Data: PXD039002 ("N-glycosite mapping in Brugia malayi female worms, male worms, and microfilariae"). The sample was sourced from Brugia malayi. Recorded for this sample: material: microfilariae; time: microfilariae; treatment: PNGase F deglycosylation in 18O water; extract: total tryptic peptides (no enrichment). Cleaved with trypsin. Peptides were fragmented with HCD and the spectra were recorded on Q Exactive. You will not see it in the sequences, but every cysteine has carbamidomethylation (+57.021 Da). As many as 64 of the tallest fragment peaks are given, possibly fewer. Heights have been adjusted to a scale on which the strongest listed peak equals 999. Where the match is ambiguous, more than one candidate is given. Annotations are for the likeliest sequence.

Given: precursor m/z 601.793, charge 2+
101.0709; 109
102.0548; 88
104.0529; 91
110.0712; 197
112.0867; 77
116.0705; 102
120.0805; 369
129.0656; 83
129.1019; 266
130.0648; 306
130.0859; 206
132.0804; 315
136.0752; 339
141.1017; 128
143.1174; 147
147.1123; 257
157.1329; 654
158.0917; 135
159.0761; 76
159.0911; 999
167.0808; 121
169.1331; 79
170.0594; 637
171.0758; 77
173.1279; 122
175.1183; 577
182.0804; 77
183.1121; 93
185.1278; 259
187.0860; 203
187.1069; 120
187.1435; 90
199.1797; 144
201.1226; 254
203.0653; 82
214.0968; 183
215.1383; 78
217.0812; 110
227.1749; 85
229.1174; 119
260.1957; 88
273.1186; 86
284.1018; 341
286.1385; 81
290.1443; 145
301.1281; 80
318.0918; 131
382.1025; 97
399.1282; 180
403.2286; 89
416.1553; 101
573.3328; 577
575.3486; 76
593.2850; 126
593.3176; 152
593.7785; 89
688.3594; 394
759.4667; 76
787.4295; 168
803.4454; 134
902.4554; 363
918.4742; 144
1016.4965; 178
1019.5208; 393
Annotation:
* 175.1183 = y1
* 290.1443 = y2
* 403.2286 = y3
* 573.3328 = y5
* 688.3594 = y6
* 787.4295 = y7
* 902.4554 = y8
* 1016.4965 = y9
* 301.1281 = b2
* 416.1553 = b3
* 158.0917 = y1-NH3
* 273.1186 = y2-NH3
* 284.1018 = b2-NH3
* 399.1282 = b3-NH3
* 286.1385 = int. DGL
* 112.0867 = imm R-NH3
* 159.0911 = imm W
Candidate peptides: {"WNDVDGLIDR": "99%"}
Modified residues: none | Theoretical neutral mass: 1201.5728 Da | Bonds covered: 8 of 9 | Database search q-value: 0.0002